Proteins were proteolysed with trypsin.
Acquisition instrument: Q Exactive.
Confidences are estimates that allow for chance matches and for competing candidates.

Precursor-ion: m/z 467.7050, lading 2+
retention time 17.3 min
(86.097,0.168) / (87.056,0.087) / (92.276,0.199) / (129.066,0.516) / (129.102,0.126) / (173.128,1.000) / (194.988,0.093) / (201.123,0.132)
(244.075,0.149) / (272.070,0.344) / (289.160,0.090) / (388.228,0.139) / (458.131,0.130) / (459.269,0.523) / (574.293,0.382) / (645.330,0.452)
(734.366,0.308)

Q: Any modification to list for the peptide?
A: Yes, modified as follows: carbamidomethylation on C2.

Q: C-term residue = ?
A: Arginine, i.e. R.

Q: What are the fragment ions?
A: y4 (459.269), y6 (645.330), y5 (574.293), b2-H2O (272.070), y3 (388.228), b4-H2O (458.131), y2 (289.160), imm. N (87.056)

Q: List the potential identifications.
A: EC[Carbamidomethyl]ADAVNR [99%]

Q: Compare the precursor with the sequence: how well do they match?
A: The m/z should be 467.7060 in theory, so the error is -2.1 ppm.